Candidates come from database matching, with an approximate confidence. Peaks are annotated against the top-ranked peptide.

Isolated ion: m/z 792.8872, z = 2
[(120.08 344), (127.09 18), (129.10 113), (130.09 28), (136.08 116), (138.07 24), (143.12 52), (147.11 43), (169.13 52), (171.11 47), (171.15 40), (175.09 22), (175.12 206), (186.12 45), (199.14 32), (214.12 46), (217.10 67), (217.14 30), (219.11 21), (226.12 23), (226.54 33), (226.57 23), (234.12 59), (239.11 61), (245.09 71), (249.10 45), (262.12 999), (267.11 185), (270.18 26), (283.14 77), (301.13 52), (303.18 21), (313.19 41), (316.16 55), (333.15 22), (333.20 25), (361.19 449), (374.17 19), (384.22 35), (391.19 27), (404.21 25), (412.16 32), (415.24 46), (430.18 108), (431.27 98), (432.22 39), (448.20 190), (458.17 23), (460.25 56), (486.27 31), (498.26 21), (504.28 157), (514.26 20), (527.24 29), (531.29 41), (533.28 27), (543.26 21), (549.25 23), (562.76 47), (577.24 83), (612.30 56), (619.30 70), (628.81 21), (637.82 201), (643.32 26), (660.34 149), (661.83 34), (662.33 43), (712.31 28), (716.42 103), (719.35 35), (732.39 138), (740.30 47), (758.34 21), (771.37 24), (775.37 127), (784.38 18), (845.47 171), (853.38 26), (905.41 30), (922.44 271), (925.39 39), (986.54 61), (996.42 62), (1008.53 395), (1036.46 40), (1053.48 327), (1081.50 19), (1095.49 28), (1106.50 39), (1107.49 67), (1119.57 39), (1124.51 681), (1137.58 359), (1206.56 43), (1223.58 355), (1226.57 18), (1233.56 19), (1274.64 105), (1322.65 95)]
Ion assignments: imm. F 120.08; imm. Y 136.08; y1 175.12; a2 283.14; y3-17 374.17; y3 391.19; b3 448.20; y4-18 486.27; y4 504.28; a4 549.25; b4 577.24; y5 619.30; y10-18^2+ 628.81; y10^2+ 637.82; a5 712.31; y11^2+ 719.35; y6 732.39; b5 740.30; y7 845.47; b6 853.38; y8 1008.53; b8 1081.50; y9-18 1119.57; y9 1137.58; y10 1274.64
Ranked matches:
1) FYHEYILDITDR 0.99
Mods: none
Molecular formula: C74H105N17O22
Monoisotopic mass: 1583.7620 Da
Precursor error: -1.4 ppm
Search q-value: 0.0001
Precursor neutral mass: 1583.760 Da
Stretches of unproven order: T10-D11
Probable second peptide in the scan: FNVVAMFDNDRQK, 2+, precursor 792.39. Ions: y1 147.11; b2 262.12; b3 361.19; y3 431.27; b4 460.25; b5 531.29; y5 660.34; b6 662.33; y6 775.37; y7 922.44; y8 1053.48; y9 1124.51; y10 1223.58; y11 1322.65

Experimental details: Species of origin: Fervidobacterium pennivorans DSM 9078. Sample conditions: strain: DSM 9078; genome: CP003260. Digestion protease: trypsin. The data come from Orbitrap Exploris 480.